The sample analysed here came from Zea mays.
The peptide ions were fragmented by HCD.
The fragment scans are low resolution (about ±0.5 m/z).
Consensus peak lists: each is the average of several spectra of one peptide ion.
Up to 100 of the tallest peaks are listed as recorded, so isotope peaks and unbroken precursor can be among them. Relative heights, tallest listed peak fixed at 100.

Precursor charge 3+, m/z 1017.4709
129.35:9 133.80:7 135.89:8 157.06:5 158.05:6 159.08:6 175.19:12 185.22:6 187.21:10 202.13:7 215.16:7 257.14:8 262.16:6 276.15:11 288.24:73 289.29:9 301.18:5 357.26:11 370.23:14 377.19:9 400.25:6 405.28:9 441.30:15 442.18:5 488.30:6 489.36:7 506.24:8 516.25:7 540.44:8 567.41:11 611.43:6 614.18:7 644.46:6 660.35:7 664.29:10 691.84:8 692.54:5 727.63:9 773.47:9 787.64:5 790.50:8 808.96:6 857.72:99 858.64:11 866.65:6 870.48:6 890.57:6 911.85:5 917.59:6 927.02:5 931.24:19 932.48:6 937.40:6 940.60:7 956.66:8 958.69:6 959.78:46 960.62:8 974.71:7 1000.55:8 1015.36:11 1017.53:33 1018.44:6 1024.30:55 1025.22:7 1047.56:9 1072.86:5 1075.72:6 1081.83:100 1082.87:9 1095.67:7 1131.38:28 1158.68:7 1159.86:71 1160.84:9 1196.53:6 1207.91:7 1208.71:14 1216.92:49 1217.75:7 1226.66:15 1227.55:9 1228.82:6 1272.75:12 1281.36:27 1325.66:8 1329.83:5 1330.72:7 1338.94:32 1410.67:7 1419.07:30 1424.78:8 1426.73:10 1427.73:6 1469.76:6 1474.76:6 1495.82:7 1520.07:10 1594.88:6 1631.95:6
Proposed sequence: ITC(+57.02)DENGVDEGFPYARPPVC(+57.02)ELAGDIR
Confidence in the match: very strong
Modified residues: carbamidomethylation on C3 and carbamidomethylation on C20 | Formula: C130H200N36O45S2 | Theoretical neutral mass: 3049.3910 Da | Bond coverage: 20 of 26 | Order not fixed by the main ion series: I1-T2, P17-C20, L22-G24
Fragment ions:
- 157.06: y1-H2O
- 175.19: y1
- 187.21: a2
- 202.13: y3^2+
- 215.16: b2
- 288.24: y2
- 357.26: b3-H2O
- 567.41: b10^2+
- 644.46: y6
- 691.84: y12^2+
- 727.63: y13^2+
- 773.47: y7
- 808.96: y14^2+
- 857.72: y15^2+
- 931.24: y16^2+
- 959.78: y17^2+
- 1024.30: y18^2+
- 1081.83: y19^2+
- 1131.38: y20^2+
- 1159.86: y21^2+
- 1208.71: y11-H2O
- 1216.92: y22^2+
- 1226.66: y11
- 1227.55: y11 isotope
- 1281.36: y23^2+
- 1338.94: y24^2+
- 1419.07: y25^2+